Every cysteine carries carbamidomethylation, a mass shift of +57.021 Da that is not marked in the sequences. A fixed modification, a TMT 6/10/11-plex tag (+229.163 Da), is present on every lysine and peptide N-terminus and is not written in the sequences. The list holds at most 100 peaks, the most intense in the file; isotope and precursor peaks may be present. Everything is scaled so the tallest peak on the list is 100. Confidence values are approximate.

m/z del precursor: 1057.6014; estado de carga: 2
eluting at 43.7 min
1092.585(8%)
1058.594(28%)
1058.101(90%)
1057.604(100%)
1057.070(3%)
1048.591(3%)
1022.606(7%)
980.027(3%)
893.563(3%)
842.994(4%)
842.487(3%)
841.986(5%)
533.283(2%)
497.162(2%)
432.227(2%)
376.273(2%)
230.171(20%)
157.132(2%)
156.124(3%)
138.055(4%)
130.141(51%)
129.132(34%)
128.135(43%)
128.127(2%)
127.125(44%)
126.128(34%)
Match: SDTSKDECKK
Confidence in the match: 99%
Other possibilities: n/a
Mods: only the fixed ones; Bonds covered: 5 of 9; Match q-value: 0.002; Protein: Serotransferrin (TF, A0ABI7XZV6); Location: 356-365; Protein's organism: Felis catus; Measured neutral mass: 2113.188 Da; Order taken from the database: S1-D2, S4-D6, C8-K9
Assignments: 130.141 [tag reporter], 127.125 [tag reporter], 128.135 [tag reporter], 129.132 [tag reporter], 126.128 [tag reporter], 230.171 [whole tag], 1092.585 [b6], 1022.606 [y4], 841.986 [y8++], 842.994 [y8++ 2nd isotope], 1048.591 [p-H2O++], 842.487 [y8++ isotope], 893.563 [y3], 533.283 [b3], 128.127 [tag reporter], 376.273 [y1], 432.227 [b2]

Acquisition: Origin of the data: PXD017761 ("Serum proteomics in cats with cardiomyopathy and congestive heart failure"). The material is from Felis catus. Recorded for this sample: material: serum. The enzyme used for digestion was trypsin. MS/MS acquired on Q Exactive.